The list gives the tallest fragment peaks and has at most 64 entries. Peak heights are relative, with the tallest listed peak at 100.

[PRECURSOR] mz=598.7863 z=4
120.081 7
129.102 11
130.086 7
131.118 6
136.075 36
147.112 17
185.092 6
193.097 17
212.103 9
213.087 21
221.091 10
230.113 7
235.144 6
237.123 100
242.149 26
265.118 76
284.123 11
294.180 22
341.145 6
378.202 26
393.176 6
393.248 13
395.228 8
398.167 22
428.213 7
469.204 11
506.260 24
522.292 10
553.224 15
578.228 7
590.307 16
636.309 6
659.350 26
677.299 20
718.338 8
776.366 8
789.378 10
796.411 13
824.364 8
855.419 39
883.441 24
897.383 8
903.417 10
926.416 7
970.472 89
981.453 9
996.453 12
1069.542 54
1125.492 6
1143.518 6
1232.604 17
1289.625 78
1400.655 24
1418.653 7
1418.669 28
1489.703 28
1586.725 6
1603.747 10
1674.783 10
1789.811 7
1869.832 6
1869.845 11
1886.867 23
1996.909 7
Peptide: TYIQPDANAEGYVSSHHEVFK
Conf.: 0.99
Modified residues: none | Elemental formula: C107H154N28O35 | Monoisotopic mass: 2391.1131 Da | Precursor error: +1.2 ppm | Matched intensity: 81% | Bonds covered: 19 of 20 | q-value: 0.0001 | Taxon: Staphylococcus aureus | Residues whose order the peaks leave open: T1-Y2
Explained peaks:
120.081 7 (imm. F)
129.102 11 (y_1-H2O)
130.086 7 (y_1-NH3)
131.118 6 (?)
136.075 36 (imm. Y)
147.112 17 (y_1)
185.092 6 (int PD-CO)
193.097 17 (int GY-CO)
212.103 9 (?)
213.087 21 (int PD)
221.091 10 (int GY)
230.113 7 (?)
235.144 6 (?)
237.123 100 (a_2)
242.149 26 (int IQ)
265.118 76 (b_2)
284.123 11 (int PDA)
294.180 22 (y_2)
341.145 6 (int QPD)
378.202 26 (b_3)
393.176 6 (?)
393.248 13 (y_3)
395.228 8 (?)
398.167 22 (int PDAN)
428.213 7 (?)
469.204 11 (int PDANA)
506.260 24 (b_4)
522.292 10 (y_4)
553.224 15 (?)
578.228 7 (?)
590.307 16 (?)
636.309 6 (y_11-H2O²⁺)
659.350 26 (y_5)
677.299 20 (?)
718.338 8 (b_6)
776.366 8 (?)
789.378 10 (b_7)
796.411 13 (y_6)
824.364 8 (?)
855.419 39 (?)
883.441 24 (y_7)
897.383 8 (?)
903.417 10 (b_8)
926.416 7 (?)
970.472 89 (y_8)
981.453 9 (?)
996.453 12 (?)
1069.542 54 (y_9)
1125.492 6 (?)
1143.518 6 (?)
1232.604 17 (y_10)
1289.625 78 (y_11)
1400.655 24 (y_12-H2O)
1418.653 7 (?)
1418.669 28 (y_12)
1489.703 28 (y_13)
1586.725 6 (y_14-NH3)
1603.747 10 (y_14)
1674.783 10 (y_15)
1789.811 7 (y_16)
1869.832 6 (?)
1869.845 11 (y_17-NH3)
1886.867 23 (y_17)
1996.909 7 (y_18-H2O)

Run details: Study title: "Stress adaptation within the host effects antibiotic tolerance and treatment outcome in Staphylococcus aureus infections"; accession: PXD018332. Taxon: Staphylococcus aureus. The study asks how host-mediated stress (acidic pH, neutrophils, murine abscesses) and antibiotic treatment promote antibiotic-tolerant persisters in Staphylococcus aureus. Proteomics of insoluble protein fractions was used to link protein aggregation with dormancy and regrowth. Conditions of this sample: extract: insoluble protein fraction, trypsin digest. Digestion protease: trypsin. Data were collected on Q Exactive.